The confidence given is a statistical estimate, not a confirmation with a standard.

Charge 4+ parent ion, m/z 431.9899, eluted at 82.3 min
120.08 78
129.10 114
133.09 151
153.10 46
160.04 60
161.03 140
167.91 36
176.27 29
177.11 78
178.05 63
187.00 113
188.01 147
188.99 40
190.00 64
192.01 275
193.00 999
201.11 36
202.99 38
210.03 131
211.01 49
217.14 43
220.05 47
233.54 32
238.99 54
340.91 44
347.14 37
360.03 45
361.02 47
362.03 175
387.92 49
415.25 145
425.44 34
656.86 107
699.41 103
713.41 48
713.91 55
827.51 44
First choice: APMIDELQKPLRGEK
Assignment confidence: 0.90
Monoisotopic mass: 1723.9291 Da
Mass error: +0.8 ppm
Matched intensity: 12%
Bonds covered: 4 of 14
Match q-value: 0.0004
Observed mass: 1723.930 Da
Stretches of unproven order: A1-M3, D5-Q8, P10-K15
Peak annotations:
- y1-18, 129.10
- y11(2+), 656.86
- y6, 699.41
- y12(2+), 713.41
- y12(2+) isotope, 713.91
- y7, 827.51

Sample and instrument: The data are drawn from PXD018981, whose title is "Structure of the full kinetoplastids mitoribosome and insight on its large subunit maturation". The study covers Leishmania tarentolae and Trypanosoma cruzi cruzi. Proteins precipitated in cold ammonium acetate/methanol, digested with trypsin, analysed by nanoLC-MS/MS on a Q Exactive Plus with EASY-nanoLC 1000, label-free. The enzyme used for digestion was trypsin.